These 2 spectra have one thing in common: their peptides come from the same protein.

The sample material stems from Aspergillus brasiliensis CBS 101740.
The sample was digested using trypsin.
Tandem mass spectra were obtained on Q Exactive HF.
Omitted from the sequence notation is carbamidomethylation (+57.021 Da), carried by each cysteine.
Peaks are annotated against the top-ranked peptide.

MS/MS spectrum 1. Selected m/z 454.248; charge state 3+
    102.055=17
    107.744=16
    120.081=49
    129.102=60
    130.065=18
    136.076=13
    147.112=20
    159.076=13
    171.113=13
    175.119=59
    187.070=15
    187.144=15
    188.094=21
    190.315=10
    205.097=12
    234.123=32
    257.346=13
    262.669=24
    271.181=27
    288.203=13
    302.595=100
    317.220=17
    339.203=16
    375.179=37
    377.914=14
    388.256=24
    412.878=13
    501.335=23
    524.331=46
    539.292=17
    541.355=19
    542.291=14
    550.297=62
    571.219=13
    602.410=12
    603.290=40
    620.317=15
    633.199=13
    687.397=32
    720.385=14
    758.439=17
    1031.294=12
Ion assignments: immonium E = 102.055, y1-H2O = 129.102, y1 = 147.112, b3²⁺ = 188.094, y3 = 317.220, b3 = 375.179, y4 = 388.256, y5 = 501.335, b5-CH4SO = 539.292, b5 = 603.290, y7 = 687.397, y8 = 758.439
Best match: RAM(ox)LDAGEIAGLK
Confidence in the match: 99%

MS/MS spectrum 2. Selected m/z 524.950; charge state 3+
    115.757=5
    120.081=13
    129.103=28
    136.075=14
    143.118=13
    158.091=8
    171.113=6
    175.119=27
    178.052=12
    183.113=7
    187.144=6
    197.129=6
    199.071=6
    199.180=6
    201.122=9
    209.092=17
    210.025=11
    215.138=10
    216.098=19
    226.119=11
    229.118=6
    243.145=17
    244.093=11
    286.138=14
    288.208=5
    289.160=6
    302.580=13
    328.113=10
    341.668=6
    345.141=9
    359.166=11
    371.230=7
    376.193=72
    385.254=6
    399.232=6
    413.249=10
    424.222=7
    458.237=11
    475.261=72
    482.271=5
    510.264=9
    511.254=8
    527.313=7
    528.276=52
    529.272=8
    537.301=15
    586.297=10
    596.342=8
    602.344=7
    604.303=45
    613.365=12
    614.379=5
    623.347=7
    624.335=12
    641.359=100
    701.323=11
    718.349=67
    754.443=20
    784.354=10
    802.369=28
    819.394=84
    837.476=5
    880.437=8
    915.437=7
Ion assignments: internal GI-CO = 143.118, y1-NH3 = 158.091, internal GI = 171.113, y1 = 175.119, internal IT-CO = 187.144, internal IT-H2O = 197.129, internal ID-CO = 201.122, internal IT = 215.138, internal TN = 216.098, b2-NH3 = 226.119, internal ID = 229.118, b2 = 243.145, internal NE = 244.093, internal GID = 286.138, y2 = 289.160, internal TNE = 345.141, y3-NH3 = 359.166, y3 = 376.193, a4 = 385.254, b4 = 413.249, y4-NH3 = 458.237, y4 = 475.261, b5-H2O = 510.264, b5-NH3 = 511.254, b5 = 528.276, y5-H2O = 586.297, y5 = 604.303, a6 = 613.365, b6-H2O = 623.347, b6-NH3 = 624.335, b6 = 641.359, y6-NH3 = 701.323, y6 = 718.349, b7 = 754.443, y7-NH3 = 802.369, y7 = 819.394, b8-H2O = 837.476
Best match: NKGIDIITNEVSNR
Confidence in the match: 99%

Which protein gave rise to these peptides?
Uncharacterized protein (ASPBRDRAFT_671211, A0A1L9UPN0).

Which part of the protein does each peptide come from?
NKGIDIITNEVSNR (20-33), RAMLDAGEIAGLK (153-165).

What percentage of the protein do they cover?
That is 27 of 712 residues, so 4%.